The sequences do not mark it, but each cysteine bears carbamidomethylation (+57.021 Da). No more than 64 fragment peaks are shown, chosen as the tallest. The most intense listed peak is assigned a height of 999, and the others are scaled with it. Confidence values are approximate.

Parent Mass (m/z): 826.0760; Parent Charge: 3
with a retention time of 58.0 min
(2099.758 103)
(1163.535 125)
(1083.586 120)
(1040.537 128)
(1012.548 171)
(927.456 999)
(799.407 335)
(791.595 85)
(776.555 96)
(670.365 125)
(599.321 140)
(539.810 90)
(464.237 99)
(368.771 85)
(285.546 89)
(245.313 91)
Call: RAAAASAAEAGIATTGTEDSDDALLK 0.60 or none of these 0.40
Precursor neutral mass: 2475.206 Da
What each peak is: b11²⁺ (464.237), b7 (599.321), b8 (670.365), b9 (799.407), b11 (927.456), a12 (1012.548), b12 (1040.537), y11 (1163.535)

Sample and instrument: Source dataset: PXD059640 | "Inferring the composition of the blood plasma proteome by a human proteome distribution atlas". The sample under study is from Homo sapiens. The protease here was trypsin. Fragmentation: HCD; instrument: Q Exactive.